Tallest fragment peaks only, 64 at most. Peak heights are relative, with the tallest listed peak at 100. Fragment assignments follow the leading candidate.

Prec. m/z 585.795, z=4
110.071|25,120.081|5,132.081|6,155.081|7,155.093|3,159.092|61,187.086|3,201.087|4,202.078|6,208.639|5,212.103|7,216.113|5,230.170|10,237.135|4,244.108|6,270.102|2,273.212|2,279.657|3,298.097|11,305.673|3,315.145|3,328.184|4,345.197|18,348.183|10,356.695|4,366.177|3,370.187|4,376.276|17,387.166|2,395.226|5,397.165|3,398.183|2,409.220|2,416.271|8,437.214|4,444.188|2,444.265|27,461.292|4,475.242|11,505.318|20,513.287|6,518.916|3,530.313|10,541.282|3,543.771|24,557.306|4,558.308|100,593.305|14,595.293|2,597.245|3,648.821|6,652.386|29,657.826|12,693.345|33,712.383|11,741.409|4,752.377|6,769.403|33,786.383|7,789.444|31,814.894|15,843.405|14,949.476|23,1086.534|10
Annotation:
- 110.071: imm. H
- 120.081: imm. F
- 155.081: int. PG
- 159.092: imm. W
- 201.087: int. AE
- 212.103: int. NP
- 216.113: int. GW-CO
- 230.170: whole tag
- 237.135: int. VH
- 244.108: int. GW
- 270.102: int. HC(+57.02)-CO
- 298.097: int. HC(+57.02)
- 315.145: int. GWA
- 345.197: b1
- 366.177: int. EVH
- 376.276: y1
- 387.166: int. WAE
- 395.226: y4++
- 397.165: int. VHC(+57.02)
- 398.183: int. PGGW
- 416.271: a2
- 437.214: int. AEVH
- 444.188: int. GWAE
- 444.265: b2
- 475.242: y5++
- 505.318: y2
- 530.313: a3
- 541.282: b3-NH3
- 543.771: y6++
- 558.308: b3
- 593.305: y7++
- 648.821: y8-H2O++
- 652.386: y3
- 657.826: y8++
- 693.345: y9++
- 712.383: b5
- 741.409: a6
- 752.377: b6-NH3
- 769.403: b6
- 786.383: y10++
- 789.444: y4
- 814.894: y11++
- 843.405: y12++
- 949.476: y5
- 1086.534: y6
Possible identities:
1. (+229.16)-DVNPGGWAEVHC(+57.02)HFEK(+229.16) - confident, 99%
Theoretical neutral mass: 2339.1523 Da
Matched intensity: 90%
Cleavages seen: 15 of 15
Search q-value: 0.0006
Protein: Efflux RND transporter periplasmic adaptor subunit (EG352_07700, A0AAD0YUR8)
Protein positions: 272-287
Precursor neutral mass: 2339.151 Da

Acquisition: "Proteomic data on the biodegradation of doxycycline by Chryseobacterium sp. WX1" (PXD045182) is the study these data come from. In terms of species, the sample is from Chryseobacterium sp. P567. Enzyme: trypsin. The measurements used Orbitrap Exploris 480 as the mass spectrometer and HCD for fragmentation.